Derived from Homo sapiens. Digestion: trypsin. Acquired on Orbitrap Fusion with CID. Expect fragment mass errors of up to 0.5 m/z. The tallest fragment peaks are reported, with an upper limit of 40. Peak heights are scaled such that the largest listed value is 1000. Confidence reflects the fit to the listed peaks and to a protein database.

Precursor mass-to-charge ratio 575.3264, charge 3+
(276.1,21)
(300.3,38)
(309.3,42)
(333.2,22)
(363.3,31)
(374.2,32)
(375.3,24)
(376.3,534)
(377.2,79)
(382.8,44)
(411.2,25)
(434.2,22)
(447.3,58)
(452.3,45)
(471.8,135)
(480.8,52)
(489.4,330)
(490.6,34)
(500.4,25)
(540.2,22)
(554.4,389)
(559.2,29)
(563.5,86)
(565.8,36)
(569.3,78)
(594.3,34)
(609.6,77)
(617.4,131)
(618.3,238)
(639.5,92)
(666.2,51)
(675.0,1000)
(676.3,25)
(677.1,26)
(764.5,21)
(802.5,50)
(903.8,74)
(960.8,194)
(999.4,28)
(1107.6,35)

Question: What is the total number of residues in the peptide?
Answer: The peptide is 11 residues long.

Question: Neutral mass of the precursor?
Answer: It comes to 1722.957 Da, via (m/z − 1.00728) × 3.

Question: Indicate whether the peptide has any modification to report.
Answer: Yes. Modification(s): a TMT 6/10/11-plex tag on the N-terminus and a TMT 6/10/11-plex tag on K11.

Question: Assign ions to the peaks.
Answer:
376.3  y1 +K[TMT6plex]
489.4  y2 +L
617.4  y3 +Q
309.3  y3++
764.5  y4 +F
382.8  y4++
411.2  y5++ +G
559.2  b3 +[TMT6plex]-ETV
802.5  b5 +NE
452.3  b6++ +T
960.8  b7 +G
480.8  b7++
1107.6  b8 +F
554.4  b8++
618.3  b9++ +Q
675.0  b10++ +L
471.8  b7-H2O++
377.2  y1 13C
490.6  y2 13C

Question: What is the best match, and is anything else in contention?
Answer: {"[TMT6plex]-ETVNETGFQLK[TMT6plex]": "firm, 99%"}

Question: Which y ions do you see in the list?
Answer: y1, y2, y3, y4 and y5.